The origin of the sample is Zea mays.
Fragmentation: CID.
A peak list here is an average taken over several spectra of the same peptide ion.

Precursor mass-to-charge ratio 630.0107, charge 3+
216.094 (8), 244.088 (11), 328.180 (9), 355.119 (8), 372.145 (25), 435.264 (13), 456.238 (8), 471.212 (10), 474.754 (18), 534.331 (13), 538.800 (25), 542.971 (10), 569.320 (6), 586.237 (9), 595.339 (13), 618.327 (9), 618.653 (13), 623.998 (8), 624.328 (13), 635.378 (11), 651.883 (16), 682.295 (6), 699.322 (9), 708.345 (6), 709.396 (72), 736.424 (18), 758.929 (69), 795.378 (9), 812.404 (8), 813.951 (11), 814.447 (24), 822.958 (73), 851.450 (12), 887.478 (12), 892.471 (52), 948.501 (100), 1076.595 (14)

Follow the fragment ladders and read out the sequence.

The precursor's neutral mass is 1887.010 Da, given m/z 630.0107 and charge 3+.

y series, read from the C-terminus, beginning at water plus a proton (19.018):
y? 435.264: +416.246 = a gap, left open
y? 534.331: +99.067 = V
y? 635.378: +101.047 = T
y? 736.424: +101.046 = T
y? 851.450: +115.026 = D
y? 948.501: +97.051 = P
y? 1076.595: +128.094 = K
Final y -> MH+: 811.42 = a gap, left open

b series, N-terminal residue first, counted from a proton (1.007):
b2 244.088: +243.081 = a mass that would fit D + Q, or E + N
b3 372.145: +128.057 = Q
b4 471.212: +99.067 = V
b5 586.237: +115.025 = D
b6 699.322: +113.085 = L/I
b7 812.404: +113.082 = L/I

So far the sequence reads {243.081}QVDLLKPDTTV{416.246}, with masses in place of the unread parts. L stands for leucine or isoleucine, which have the same mass.

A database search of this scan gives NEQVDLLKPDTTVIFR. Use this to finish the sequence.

243.081 = NE (calculated 243.086)
416.246 = IFR (calculated 416.254)
Whole peptide: calculated 1887.010 Da, measured 1887.010.

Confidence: very high
Matched peaks: 216.094: a2+, 244.088: b2+, 328.180: int VDL, 355.119: b3-NH3+, 372.145: b3+, 435.264: y3+, 456.238: int QVDL, 471.212: b4+, 474.754: y8++, 534.331: y4+, 538.800: y9++, 586.237: b5+, 595.339: y10++, 623.998: prec-H2O+++, 624.328: prec-NH3+++, 635.378: y5+, 651.883: y11++, 682.295: b6-NH3+, 699.322: b6+, 709.396: y12++, 736.424: y6+, 758.929: y13++, 795.378: b7-NH3+, 812.404: b7+, 813.951: y14-H2O++, 814.447: y14-NH3++, 822.958: y14++, 851.450: y7+, 887.478: y15++, 948.501: y8+, 1076.595: y9+